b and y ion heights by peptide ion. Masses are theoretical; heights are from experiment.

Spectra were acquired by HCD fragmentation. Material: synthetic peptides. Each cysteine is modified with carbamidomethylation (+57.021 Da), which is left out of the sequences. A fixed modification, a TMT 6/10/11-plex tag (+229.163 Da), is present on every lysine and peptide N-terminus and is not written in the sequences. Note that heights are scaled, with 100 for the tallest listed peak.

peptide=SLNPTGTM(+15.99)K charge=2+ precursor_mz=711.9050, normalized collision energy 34
317.202 43 b1
376.276 25 y1
430.286 47 b2
440.244 5 y6(2+)
523.311 4 y2
544.329 100 b3
624.359 2 y3
641.382 4 b4
681.380 12 y4
742.430 10 b5
782.428 4 y5
799.451 4 b6
879.481 29 y6
900.499 5 b7
993.524 8 y7
1047.534 2 b8
1106.608 4 y8

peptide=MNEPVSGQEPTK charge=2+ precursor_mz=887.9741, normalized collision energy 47
361.211 100 b1
376.276 70 y1
475.254 94 b2
477.323 18 y2
574.376 84 y3
604.296 68 b3
701.349 26 b4
703.419 6 y4
800.417 13 b5
887.449 5 b6
888.499 4 y6
944.471 5 b7
975.531 4 y7
1072.529 4 b8
1171.652 2 y9
1201.572 1 b9

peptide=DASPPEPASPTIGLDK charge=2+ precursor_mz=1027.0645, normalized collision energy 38
345.197 54 b1
376.276 91 y1
416.234 57 b2
491.303 21 y2
503.266 100 b3
530.316 1 y8(2+)
600.319 9 b4
604.387 9 y3
614.361 5 y10(2+)
661.408 41 y4
697.372 2 b5
727.409 2 y12(2+)
774.492 12 y5
775.935 30 y13(2+)
826.414 27 b6
875.540 4 y6
923.467 1 b7
972.593 35 y7
994.504 5 b8
1059.625 13 y8
1081.536 6 b9
1130.662 3 y9
1227.715 28 y10
1279.637 2 b11
1356.757 2 y11
1392.721 2 b12
1453.810 5 y12
1550.863 6 y13

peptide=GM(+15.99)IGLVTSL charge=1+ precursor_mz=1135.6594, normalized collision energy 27
287.192 5 b1
320.182 1 y3
434.227 17 b2
547.311 29 b3
604.333 14 b4
702.440 2 y7
717.417 56 b5
816.485 100 b6
849.475 2 y8
917.533 44 b7
1004.565 25 b8

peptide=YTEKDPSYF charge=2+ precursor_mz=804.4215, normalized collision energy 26
393.234 3 b1
490.794 2 b4(2+)
494.281 1 b2
513.234 5 y4
548.308 100 b5(2+)
596.834 1 b6(2+)
623.324 3 b3
640.350 9 b7(2+)
721.882 19 b8(2+)
985.519 3 y6
1095.609 7 b5
1114.562 1 y7
1215.609 4 y8

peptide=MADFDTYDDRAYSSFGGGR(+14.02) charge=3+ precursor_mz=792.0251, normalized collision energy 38
189.135 36 y1
246.156 4 y2
360.199 15 y4
361.211 34 b1
432.248 15 b2
507.267 11 y5
536.270 65 y10(2+)
547.275 69 b3
593.784 100 y11(2+)
651.297 3 y12(2+)
681.331 32 y7
694.343 12 b4
783.353 30 y14(2+)
809.370 51 b5
844.395 20 y8
910.418 11 b6
914.400 6 y16(2+)
1007.938 8 b15(2+)
1073.481 10 b7
1093.470 4 b18(2+)
1188.508 16 b8
1303.535 4 b9

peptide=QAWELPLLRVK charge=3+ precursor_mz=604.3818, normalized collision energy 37
316.226 4 y3(2+)
358.229 35 b1
372.768 2 y4(2+)
376.276 32 y1
429.266 22 b2
475.344 32 y2
477.837 13 y6(2+)
534.379 100 y7(2+)
598.900 11 y8(2+)
615.345 19 b3
631.445 3 y3
668.901 17 b9(2+)
691.940 27 y9(2+)
718.435 6 b10(2+)
727.458 74 y10(2+)
744.388 95 b4
857.472 55 b5
954.666 29 y6
1180.693 3 b8
1196.793 9 y8
1382.872 4 y9
1453.909 6 y10

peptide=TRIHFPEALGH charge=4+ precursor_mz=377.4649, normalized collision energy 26
156.077 33 y1
213.098 28 y2
244.163 4 b2(2+)
246.492 3 b4(3+)
295.515 4 b5(3+)
300.705 1 b3(2+)
303.152 7 y8(3+)
312.161 17 y6(2+)
326.182 12 y3
327.866 1 b6(3+)
369.235 100 b4(2+)
370.880 4 b7(3+)
394.559 1 b8(3+)
397.219 22 y4
442.769 88 b5(2+)
487.319 1 b2
491.295 2 b6(2+)
526.262 12 y5
555.817 27 b7(2+)
591.335 11 b8(2+)
600.403 3 b3
623.315 9 y6
737.462 6 b4

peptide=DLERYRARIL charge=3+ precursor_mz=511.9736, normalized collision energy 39
132.102 21 y1
245.186 7 y2
345.197 100 b1
372.216 19 b4(2+)
396.248 10 y6(2+)
401.287 6 y3
458.281 44 b2
472.324 26 y4
538.820 14 y8(2+)
567.317 24 b7(2+)
587.324 62 b3
595.362 44 y9(2+)
791.489 7 y6